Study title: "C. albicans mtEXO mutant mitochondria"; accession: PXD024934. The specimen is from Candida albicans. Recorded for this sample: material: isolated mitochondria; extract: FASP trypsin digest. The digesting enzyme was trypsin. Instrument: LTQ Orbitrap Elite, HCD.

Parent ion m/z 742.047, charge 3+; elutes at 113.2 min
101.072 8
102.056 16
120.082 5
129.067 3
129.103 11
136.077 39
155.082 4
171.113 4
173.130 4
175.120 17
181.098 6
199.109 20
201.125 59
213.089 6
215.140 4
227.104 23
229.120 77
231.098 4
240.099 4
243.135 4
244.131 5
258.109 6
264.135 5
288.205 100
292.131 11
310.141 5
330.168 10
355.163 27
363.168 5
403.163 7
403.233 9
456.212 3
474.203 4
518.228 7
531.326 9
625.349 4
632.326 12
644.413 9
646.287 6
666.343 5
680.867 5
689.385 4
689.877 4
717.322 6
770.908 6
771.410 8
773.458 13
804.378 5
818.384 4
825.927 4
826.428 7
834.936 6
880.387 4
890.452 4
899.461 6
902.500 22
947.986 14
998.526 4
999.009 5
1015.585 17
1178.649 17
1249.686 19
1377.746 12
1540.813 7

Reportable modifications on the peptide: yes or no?
No.

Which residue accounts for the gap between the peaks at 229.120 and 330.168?
For a gap of 101.048, the match is threonine (T), with residue mass 101.048.

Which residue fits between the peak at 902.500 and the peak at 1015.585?
Here the gap is 113.085, a match for leucine or isoleucine (L/I) with its residue mass of 113.084.

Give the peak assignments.
101.07 is immonium Q, 102.06 is immonium E, 136.08 is immonium Y, 171.11 is internal TP-CO, 175.12 is y1, 181.10 is internal TP-H2O, 199.11 is internal TP, 201.13 is a2, 213.09 is internal ET-H2O, 215.14 is internal LE-CO, 227.10 is internal PE, 229.12 is b2, 231.10 is internal ET, 240.10 is internal EQ-H2O, 243.14 is internal LE, 244.13 is internal KD, 258.11 is internal EQ, 264.14 is internal QY-CO, 288.21 is y2, 292.13 is internal QY, 330.17 is b3, 355.16 is internal PEQ, 363.17 is internal YQA, 403.23 is y3, 456.21 is internal TPEQ, 518.23 is internal PEQY, 531.33 is y4, 625.35 is y10²⁺, 632.33 is y15³⁺, 644.41 is y5, 646.29 is internal PEQYQ, 680.87 is y11-NH3²⁺, 717.32 is internal PEQYQA, 770.91 is y12²⁺, 771.41 is y12²⁺ M+1, 773.46 is y6, 825.93 is y13-H2O²⁺, 826.43 is y13-NH3²⁺, 834.94 is y13²⁺, 890.45 is y14-H2O²⁺, 899.46 is y14²⁺, 902.50 is y7, 947.99 is y15²⁺, 1015.59 is y8, 1178.65 is y9, 1249.69 is y10, 1377.75 is y11, 1540.81 is y12

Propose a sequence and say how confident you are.
VETPEQYQAYLEELKDIR [0.99]